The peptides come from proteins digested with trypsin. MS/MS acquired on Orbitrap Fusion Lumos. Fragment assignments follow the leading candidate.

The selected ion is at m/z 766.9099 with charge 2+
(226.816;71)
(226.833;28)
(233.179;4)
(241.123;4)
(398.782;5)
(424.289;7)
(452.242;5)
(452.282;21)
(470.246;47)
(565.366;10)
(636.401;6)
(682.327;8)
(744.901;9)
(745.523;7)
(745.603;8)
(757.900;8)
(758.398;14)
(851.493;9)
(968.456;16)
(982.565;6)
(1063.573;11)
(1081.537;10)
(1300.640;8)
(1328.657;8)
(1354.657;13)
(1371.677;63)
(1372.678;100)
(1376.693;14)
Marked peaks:
m/z 470.246: y4
m/z 682.327: y6 +PD
m/z 968.456: y9 +ATN
m/z 1081.537: y10 +I
m/z 452.282: b1 +[TMTpro]-F
m/z 565.366: b2 +I
m/z 636.401: b3 +A
m/z 851.493: b5 +TN
m/z 1063.573: b7 +PD
m/z 424.289: a1
m/z 757.900: prec-18^2
m/z 758.398: prec-17^2
Rank 1: [TMTpro]-FIATNPDTHGR (99%)
Elemental formula: C61[13C]7H106N18[15N]2O20 | Monoisotopic mass: 1531.8068 Da | Explained intensity: 32% | Bonds covered: 5 of 10 | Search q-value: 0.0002 | Order taken from the database: T4-N5, P6-D7, T8-R11